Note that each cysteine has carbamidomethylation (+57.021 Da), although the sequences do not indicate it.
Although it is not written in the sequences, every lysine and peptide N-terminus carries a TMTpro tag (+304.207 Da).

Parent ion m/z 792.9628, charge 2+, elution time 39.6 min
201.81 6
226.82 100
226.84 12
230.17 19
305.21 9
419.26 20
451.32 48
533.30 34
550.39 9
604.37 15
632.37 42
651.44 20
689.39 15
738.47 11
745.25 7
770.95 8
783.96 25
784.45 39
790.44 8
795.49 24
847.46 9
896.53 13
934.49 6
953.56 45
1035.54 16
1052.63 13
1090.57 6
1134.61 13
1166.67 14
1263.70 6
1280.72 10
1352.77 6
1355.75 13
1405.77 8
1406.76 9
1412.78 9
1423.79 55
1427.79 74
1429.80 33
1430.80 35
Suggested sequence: NNVGTGSTVK (confident, 99%)
Mods: only the fixed ones
Formula: C55[13C]14H119N15[15N]4O22
Monoisotopic mass: 1583.9128 Da
Error: -1.1 ppm
Explained intensity: 52%
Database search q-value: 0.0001
Observed mass: 1583.911 Da
Residues whose order the peaks leave open: none
Ion assignments: cleaved tag (305.21), b1 (419.26), y1 (451.32), b2 (533.30), y2 (550.39), a3 (604.37), b3 (632.37), y3 (651.44), b4 (689.39), y4 (738.47), precursor-H2O^2 (783.96), precursor-NH3^2 (784.45), b5 (790.44), y5 (795.49), b6 (847.46), y6 (896.53), b7 (934.49), y7 (953.56), b8 (1035.54), y8 (1052.63), b9 (1134.61), y9 (1166.67)

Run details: Digestion enzyme: trypsin. Spectra from Orbitrap Fusion Lumos.